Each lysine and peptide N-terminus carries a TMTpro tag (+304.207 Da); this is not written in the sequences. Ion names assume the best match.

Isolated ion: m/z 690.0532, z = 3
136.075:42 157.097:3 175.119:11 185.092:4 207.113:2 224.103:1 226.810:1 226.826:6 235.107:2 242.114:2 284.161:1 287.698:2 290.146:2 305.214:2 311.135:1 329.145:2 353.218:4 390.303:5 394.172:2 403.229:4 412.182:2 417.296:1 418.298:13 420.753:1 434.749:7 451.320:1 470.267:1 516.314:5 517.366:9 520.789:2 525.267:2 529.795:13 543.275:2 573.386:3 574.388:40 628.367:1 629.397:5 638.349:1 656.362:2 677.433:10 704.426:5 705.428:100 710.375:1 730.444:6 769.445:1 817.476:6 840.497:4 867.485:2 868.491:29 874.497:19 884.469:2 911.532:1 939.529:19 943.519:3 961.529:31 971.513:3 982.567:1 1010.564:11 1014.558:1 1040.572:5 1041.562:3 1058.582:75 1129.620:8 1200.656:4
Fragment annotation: 175.119 (y1), 290.146 (y2), 403.229 (y3), 516.314 (y4), 629.397 (y5), 730.444 (y6), 817.476 (y7), 874.497 (y8), 961.529 (y9), 1058.582 (y10), 529.795 (y10 2+), 1129.620 (y11), 1200.656 (y12), 418.298 (b1), 517.366 (b2), 574.388 (b3), 705.428 (b4), 868.491 (b5), 939.529 (b6), 1010.564 (b7), 943.519 (y9-H2O), 1040.572 (y10-H2O), 1041.562 (y10-NH3), 520.789 (y10-H2O 2+), 390.303 (a1), 677.433 (a4), 840.497 (a5), 911.532 (a6), 982.567 (a7), 157.097 (int VG), 185.092 (int PS), 207.113 (int YA-CO), 224.103 (int PSG-H2O), 235.107 (int YA), 242.114 (int PSG), 329.145 (int PSGS), 543.275 (int PSGSTL), 136.075 (imm. Y), 305.214 (tag ion)
Leading candidate: IVGMYAAPSGSTLLIDR, confident, 99%
Modified residues: only the fixed ones
Monoisotopic mass: 2067.1359 Da
Precursor mass error: +0.9 ppm
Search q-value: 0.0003
Neutral mass: 2067.138 Da
Order not fixed by the main ion series: none

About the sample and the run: For digestion, trypsin was used. Instrument: Orbitrap Fusion Lumos.